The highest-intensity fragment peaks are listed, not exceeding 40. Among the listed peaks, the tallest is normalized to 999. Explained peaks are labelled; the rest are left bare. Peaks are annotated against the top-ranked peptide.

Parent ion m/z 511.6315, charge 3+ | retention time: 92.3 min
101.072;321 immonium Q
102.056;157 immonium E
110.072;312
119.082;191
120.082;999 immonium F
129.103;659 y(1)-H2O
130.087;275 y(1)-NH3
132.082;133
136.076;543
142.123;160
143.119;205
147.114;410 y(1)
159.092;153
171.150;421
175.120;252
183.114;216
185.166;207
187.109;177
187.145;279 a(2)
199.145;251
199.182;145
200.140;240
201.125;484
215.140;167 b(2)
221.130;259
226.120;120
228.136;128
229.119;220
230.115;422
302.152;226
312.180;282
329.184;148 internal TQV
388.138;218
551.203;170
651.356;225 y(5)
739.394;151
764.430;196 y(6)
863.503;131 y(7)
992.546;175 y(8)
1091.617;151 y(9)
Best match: ITQVVEVINKFDK (0.99)
PTMs: none
Molecular formula: C70H117N17O21
Calculated mass: 1531.8610 Da
Explained intensity: 41%
Protein: ATP-dependent RNA helicase DBP3 (DBP3, Q5APT8)
Position in protein: 370-382
Species: Candida albicans
Order not shown by the fragments: I1-T2, Q3-V4, N9-D12

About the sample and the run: The biological source of the sample is Candida albicans. Isolated mitochondria; filter-aided sample preparation with trypsin digestion on 30 kDa spin filters; LC-MS/MS on an LTQ Orbitrap Elite. Sample details: material: isolated mitochondria; extract: FASP trypsin digest. Enzymatic digestion was performed using trypsin. MS/MS on LTQ Orbitrap Elite, fragmentation by HCD.